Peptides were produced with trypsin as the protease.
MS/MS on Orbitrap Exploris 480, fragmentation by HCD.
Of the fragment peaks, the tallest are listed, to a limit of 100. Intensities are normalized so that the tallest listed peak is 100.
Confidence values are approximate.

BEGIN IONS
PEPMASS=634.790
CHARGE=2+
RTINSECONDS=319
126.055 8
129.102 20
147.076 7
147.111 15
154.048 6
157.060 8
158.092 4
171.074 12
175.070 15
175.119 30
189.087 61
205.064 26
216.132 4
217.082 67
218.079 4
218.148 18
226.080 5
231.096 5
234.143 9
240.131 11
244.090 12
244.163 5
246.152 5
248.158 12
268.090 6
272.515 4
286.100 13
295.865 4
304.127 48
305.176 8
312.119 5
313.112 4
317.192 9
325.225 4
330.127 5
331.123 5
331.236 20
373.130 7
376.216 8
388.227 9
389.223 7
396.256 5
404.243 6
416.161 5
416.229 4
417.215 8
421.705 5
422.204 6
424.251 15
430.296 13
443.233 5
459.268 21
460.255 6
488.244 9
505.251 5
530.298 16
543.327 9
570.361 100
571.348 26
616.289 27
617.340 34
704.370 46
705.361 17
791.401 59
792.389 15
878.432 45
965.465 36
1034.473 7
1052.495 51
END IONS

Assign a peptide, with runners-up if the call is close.
SESSSSSSAAAAAR (0.99)

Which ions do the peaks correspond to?
147.076 = SS-CO internal, 157.060 = SS-H2O internal, 158.092 = y1-NH3, 175.070 = SS internal, 175.119 = y1, 189.087 = a2, 217.082 = b2, 246.152 = y2, 286.100 = b3-H2O, 317.192 = y3, 388.227 = y4, 459.268 = y5, 530.298 = y6, 617.340 = y7, 704.370 = y8, 791.401 = y9, 878.432 = y10, 965.465 = y11, 1052.495 = y12

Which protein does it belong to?
Protein high chlorophyll fluorescent 107 (HCF107, Q8RWG2), residues 145 to 158 (not unique: other genes encoding it, 4).

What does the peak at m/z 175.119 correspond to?
m/z 175.119 is y1: the last residue (R), charge 1+.

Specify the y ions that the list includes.
y1, y2, y3, y4, y5, y6, y7, y8, y9, y10, y11 and y12.